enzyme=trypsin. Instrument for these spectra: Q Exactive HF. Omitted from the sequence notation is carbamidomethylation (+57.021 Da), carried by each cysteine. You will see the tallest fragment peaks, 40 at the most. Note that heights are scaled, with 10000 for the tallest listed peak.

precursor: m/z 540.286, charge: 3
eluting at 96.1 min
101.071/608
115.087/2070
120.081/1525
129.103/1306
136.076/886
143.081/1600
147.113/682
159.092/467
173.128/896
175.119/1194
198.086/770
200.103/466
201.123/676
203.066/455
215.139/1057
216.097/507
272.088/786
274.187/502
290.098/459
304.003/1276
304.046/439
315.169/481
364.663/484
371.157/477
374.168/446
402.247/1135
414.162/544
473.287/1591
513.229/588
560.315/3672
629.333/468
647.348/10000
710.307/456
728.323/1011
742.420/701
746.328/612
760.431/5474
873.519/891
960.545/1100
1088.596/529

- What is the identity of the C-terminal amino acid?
  R = arginine.

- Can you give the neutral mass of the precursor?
  Computed: 1617.836 Da. Method: (m/z − 1.00728) × 3.

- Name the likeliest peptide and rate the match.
  AASDSVQSLLSSAQVR (firm, 99%)

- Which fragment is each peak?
  Q immonium (101.07); a2 (115.09); b2 (143.08); internal SL-CO (173.13); y1 (175.12); internal QS-H2O (198.09); internal AQ (200.10); internal SL (201.12); internal SD (203.07); internal QS (216.10); internal SDS-H2O (272.09); y2 (274.19); internal SDS (290.10); y6-H2O²⁺ (315.17); internal SSAQ (374.17); y3 (402.25); b5-H2O (414.16); y4 (473.29); b6-H2O (513.23); y5 (560.32); y6-H2O (629.33); y6 (647.35); b8-H2O (728.32); y7-H2O (742.42); b8 (746.33); y7 (760.43); y8 (873.52); y9 (960.55); y10 (1088.60)

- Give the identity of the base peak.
  The annotation at m/z 647.348 is y6, which stands for the last 6 residues (SSAQVR), charge 1+.